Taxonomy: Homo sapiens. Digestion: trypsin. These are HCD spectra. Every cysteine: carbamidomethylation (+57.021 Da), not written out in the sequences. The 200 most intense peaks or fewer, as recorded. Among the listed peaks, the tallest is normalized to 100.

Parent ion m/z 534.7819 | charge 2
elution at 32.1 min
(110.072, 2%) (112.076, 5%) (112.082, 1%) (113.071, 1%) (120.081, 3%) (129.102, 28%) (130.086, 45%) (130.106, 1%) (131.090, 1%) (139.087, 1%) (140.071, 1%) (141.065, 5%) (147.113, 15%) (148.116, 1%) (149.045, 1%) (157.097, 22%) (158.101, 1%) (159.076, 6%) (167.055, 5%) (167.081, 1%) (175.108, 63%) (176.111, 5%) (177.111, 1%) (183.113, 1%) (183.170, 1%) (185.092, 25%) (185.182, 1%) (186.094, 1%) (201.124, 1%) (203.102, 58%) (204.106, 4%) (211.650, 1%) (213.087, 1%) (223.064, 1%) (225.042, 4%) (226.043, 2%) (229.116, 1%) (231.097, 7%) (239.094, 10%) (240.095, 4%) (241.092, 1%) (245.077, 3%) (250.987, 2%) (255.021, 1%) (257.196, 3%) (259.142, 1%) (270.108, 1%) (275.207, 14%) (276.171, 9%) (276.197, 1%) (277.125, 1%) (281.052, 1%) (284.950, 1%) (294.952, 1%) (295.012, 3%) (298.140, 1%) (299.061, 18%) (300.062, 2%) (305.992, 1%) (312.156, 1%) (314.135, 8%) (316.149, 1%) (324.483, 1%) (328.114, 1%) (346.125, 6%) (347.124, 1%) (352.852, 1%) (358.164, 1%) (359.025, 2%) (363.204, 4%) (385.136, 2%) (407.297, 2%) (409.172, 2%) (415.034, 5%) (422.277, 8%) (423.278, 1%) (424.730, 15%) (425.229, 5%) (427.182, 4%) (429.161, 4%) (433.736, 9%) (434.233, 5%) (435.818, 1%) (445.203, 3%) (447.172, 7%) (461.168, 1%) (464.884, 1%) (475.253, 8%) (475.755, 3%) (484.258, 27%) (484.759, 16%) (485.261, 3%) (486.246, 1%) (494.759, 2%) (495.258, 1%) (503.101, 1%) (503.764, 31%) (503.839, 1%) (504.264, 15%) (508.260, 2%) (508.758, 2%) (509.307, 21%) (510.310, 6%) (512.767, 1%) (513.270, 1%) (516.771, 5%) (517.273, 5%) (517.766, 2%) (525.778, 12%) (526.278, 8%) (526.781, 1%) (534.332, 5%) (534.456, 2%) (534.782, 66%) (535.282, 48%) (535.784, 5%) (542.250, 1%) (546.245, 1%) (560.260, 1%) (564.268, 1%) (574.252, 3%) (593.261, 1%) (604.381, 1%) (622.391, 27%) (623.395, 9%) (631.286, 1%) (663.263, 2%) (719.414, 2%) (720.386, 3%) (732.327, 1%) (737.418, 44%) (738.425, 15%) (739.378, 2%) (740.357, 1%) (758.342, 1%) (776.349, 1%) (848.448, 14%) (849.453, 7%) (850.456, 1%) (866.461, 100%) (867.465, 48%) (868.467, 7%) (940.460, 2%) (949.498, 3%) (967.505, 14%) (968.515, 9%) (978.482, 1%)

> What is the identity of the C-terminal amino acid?
Lysine (K).

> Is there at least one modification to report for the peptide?
Negative.

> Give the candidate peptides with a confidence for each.
1) TTEDLSFKK (99%)

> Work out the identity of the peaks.
  147.113 y1+
  275.207 y2+
  422.277 y3+
  509.307 y4+
  622.391 y5+
  737.418 y6+
  866.461 y7+
  433.736 y7++
  967.505 y8+
  484.258 y8++
  203.102 b2+
  447.172 b4+
  560.260 b5+
  129.102 y1-H2O+
  130.086 y1-NH3+
  257.196 y2-H2O+
  604.381 y5-H2O+
  719.414 y6-H2O+
  720.386 y6-NH3+
  848.448 y7-H2O+
  424.730 y7-H2O++
  949.498 y8-H2O+
  475.253 y8-H2O++
  185.092 b2-H2O+
  314.135 b3-H2O+
  429.161 b4-H2O+
  542.250 b5-H2O+
  776.349 b7-H2O+
  175.108 a2+
  525.778 p-H2O++
  534.782 p++
  183.113 int LS-H2O
  201.124 int LS
  213.087 int TE-H2O
  229.116 int DL
  231.097 int TE
  245.077 int ED
  276.171 int FK
  298.140 int DLS-H2O
  316.149 int DLS
  328.114 int TED-H2O
  346.125 int TED
  358.164 int EDL
  363.204 int SFK
  120.081 F immonium
  130.106 y1-H2O+ isotope
  131.090 y1-NH3+ isotope
  148.116 y1+ isotope
  176.111 a2+ isotope
  186.094 b2-H2O+ isotope
  204.106 b2+ isotope
  423.278 y3+ isotope
  425.229 y7-H2O++ isotope
  475.755 y8-H2O++ isotope
  484.759 y8++ isotope
  485.261 y8++ 2nd isotope
  510.310 y4+ isotope
  526.278 p-H2O++ isotope
  526.781 p-H2O++ 2nd isotope
  535.282 p++ isotope
  535.784 p++ 2nd isotope
  623.395 y5+ isotope
  738.425 y6+ isotope
  849.453 y7-H2O+ isotope
  850.456 y7-H2O+ 2nd isotope
  867.465 y7+ isotope
  868.467 y7+ 2nd isotope
  968.515 y8+ isotope

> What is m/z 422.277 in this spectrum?
The signal at m/z 422.277 corresponds to y3+, namely the last 3 residues (FKK), charge 1+.

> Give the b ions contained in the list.
b2, b4 and b5.

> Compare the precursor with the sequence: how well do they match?
Compared with the calculated m/z (534.7822), the error amounts to -0.6 ppm.

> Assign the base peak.
What appears at m/z 866.461 is y7+, namely the last 7 residues (EDLSFKK), charge 1+.